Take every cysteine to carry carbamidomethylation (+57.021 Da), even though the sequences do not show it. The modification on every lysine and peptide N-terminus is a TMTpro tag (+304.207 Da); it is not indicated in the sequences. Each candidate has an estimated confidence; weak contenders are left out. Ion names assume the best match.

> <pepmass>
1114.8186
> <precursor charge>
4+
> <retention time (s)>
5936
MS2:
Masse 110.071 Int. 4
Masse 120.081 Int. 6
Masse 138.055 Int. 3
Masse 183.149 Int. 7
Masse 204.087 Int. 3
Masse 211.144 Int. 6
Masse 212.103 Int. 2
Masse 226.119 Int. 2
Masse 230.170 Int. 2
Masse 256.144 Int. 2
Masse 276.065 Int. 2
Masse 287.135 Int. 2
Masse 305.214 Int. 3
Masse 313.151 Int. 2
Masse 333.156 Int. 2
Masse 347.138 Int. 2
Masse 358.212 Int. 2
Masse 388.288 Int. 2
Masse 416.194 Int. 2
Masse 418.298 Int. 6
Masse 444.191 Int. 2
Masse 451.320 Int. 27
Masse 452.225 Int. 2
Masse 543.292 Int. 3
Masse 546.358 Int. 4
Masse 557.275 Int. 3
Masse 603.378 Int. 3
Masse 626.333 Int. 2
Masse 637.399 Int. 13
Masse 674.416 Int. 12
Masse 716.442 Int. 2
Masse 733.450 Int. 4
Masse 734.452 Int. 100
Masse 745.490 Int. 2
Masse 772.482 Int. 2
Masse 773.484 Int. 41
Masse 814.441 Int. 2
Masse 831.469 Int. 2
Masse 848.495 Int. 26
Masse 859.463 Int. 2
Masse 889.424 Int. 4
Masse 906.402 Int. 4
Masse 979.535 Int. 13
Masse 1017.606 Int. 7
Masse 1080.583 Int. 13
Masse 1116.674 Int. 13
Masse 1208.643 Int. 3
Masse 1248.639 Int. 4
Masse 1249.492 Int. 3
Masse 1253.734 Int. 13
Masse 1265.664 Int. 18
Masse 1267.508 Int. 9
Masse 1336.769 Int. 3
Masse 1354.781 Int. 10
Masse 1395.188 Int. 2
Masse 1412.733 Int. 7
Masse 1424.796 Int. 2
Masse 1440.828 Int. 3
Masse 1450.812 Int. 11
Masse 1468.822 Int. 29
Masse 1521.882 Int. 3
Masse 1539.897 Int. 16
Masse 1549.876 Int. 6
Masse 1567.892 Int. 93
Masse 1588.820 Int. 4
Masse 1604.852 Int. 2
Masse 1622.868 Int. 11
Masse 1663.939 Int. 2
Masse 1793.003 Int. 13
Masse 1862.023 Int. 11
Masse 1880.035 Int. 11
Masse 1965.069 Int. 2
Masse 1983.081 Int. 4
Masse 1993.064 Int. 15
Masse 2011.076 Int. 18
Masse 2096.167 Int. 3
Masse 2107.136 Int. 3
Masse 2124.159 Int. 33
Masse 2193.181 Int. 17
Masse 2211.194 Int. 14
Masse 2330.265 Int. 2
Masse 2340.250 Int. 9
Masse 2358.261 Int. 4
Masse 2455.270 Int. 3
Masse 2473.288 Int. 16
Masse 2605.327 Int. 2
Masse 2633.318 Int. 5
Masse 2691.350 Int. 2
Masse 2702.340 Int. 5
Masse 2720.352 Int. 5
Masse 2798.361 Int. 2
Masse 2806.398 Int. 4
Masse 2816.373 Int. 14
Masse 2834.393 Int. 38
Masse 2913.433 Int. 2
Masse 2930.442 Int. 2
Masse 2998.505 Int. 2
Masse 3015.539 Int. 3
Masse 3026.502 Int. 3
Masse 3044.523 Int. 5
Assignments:
734.452  y3
1567.892  b12
773.484  b5
2834.393  b23
2124.159  b17
1468.822  b11
451.320  y1
848.495  y4
1265.664  y8
2011.076  b16
2193.181  b18-H2O
2473.288  b20
1539.897  a12
1993.064  b16-H2O
2816.373  b23-H2O
2211.194  b18
1253.734  b9
1080.583  y6
637.399  y2
1116.674  b8
1793.003  b14
979.535  y5
674.416  b4
1862.023  b15-H2O
1450.812  b11-H2O
1880.035  b15
1622.868  y11
1354.781  b10
2340.250  b19-H2O
1412.733  y9
183.149  internal PL-CO
1017.606  b7
211.144  internal PL
120.081  Imm-F
418.298  b1
1549.876  b12-H2O
2702.340  b22-H2O
2720.352  b22
2633.318  b21
3044.523  b25
1983.081  a16
110.071  Imm-H
1248.639  y8-NH3
546.358  b2
2358.261  b19
2806.398  a23
543.292  internal PLFGQ
305.214  cleaved tag
2096.167  a17
1440.828  a11
1208.643  y7
3026.502  b25-H2O
557.275  internal PQSML
603.378  b3
2455.270  b20-H2O
2107.136  b17-NH3
1336.769  b10-H2O
745.490  a5
358.212  internal PLF
313.151  internal PQS
2330.265  a19
716.442  y3-H2O
212.103  internal NP
287.135  internal GQT
333.156  internal FGQ
831.469  y4-NH3
452.225  internal VHTN
226.119  internal PQ
276.065  internal DC
444.191  internal PQSM
2605.327  a21
2913.433  b24-H2O
347.138  internal QSM
1604.852  y11-H2O
Hits:
#1 LQGAVPFVHTNVPQSMLSFDCSNPLFGQTMNPWK [almost certain, 99%]
Modifications: only the fixed ones | Calculated mass: 4455.2463 Da | Error: -0.2 ppm | Explained intensity: 92% | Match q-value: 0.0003 | Stretches of unproven order: P6-F7, P13-Q14, P24-L25

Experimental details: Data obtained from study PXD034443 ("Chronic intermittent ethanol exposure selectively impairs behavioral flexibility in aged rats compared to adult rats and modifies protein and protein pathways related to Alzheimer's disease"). Taxon: Rattus norvegicus. Conditions of this sample: material: hippocampus; time: young adult (8 weeks old at start); tmt mix: ethanol gavage and water gavage rats; fraction: 20. Protease for the digest: trypsin. Mass spectrometer: Q Exactive HF.